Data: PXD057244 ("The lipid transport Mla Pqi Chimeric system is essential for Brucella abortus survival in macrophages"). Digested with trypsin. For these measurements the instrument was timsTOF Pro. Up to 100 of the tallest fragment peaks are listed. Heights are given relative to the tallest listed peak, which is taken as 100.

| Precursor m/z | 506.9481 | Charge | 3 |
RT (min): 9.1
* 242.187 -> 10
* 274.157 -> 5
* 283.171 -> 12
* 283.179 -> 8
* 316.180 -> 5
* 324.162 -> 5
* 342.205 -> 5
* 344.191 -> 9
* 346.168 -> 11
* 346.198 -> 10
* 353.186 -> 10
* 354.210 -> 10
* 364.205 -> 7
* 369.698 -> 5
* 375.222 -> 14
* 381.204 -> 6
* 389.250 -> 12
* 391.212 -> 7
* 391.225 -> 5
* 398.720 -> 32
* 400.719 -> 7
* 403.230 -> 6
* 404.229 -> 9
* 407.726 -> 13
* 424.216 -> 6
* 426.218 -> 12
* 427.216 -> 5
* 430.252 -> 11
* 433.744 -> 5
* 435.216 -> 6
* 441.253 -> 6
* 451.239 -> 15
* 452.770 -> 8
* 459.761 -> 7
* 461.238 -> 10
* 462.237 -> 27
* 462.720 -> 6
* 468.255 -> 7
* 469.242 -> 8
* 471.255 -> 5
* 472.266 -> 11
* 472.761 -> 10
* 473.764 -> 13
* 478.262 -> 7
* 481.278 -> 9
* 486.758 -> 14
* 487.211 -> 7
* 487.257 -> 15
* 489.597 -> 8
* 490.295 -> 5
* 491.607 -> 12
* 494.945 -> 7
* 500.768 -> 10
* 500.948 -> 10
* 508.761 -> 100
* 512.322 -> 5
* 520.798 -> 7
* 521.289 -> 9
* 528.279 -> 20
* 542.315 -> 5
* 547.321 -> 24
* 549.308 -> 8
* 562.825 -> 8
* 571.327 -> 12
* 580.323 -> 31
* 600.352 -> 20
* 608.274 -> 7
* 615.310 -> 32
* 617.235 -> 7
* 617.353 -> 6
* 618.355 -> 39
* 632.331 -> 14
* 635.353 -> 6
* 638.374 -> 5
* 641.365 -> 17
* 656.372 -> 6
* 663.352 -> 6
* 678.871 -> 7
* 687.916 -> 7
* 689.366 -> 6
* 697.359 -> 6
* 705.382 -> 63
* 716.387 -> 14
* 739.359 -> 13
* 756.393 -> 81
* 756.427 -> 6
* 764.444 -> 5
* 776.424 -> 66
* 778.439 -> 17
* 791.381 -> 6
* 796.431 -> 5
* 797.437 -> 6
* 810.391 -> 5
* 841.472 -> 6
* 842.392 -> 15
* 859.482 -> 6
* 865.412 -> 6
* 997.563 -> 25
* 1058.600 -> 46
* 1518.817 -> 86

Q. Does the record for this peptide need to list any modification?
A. The answer is no.

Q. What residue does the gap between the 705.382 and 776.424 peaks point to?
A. Gap of 71.042 observed, consistent with residue mass 71.037 for alanine (A).

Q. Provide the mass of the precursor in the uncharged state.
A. Subtract 1.00728 from the m/z and multiply the result by 3: 1517.822 Da.

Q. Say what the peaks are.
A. 389.25 = y3 +ITR | 490.30 = y4 +T | 547.32 = y5 +G | 618.36 = y6 +A | 705.38 = y7 +S | 776.42 = y8 +A | 452.77 = y9^2 +K | 481.28 = y10^2 +G | 1058.60 = y11 +P | 580.32 = y12^2 +T | 716.39 = y15^2 +GSK | 461.24 = b5 | 615.31 = b7 +PG | 407.73 = b9^2 +KA | 451.24 = b10^2 +S | 486.76 = b11^2 +A | 600.35 = y6-H2O | 344.19 = y7-H2O^2 | 472.27 = y10-H2O^2 | 472.76 = y10-NH3^2 | 520.80 = y11-H2O^2 | 521.29 = y11-NH3^2 | 571.33 = y12-H2O^2 | 678.87 = y14-H2O^2 | 796.43 = b9-H2O | 398.72 = b9-H2O^2 | 500.95 = precursor-H2O^3 | 1518.82 = precursor | 354.21 = internal-PGKA | 487.26 = b11^2 iso1

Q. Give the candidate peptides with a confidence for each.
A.
1. SGSKTPGKASAGTITR - confident

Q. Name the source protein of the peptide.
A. Large ribosomal subunit protein uL11 (rplK, Q57CP4), residues 88 to 103.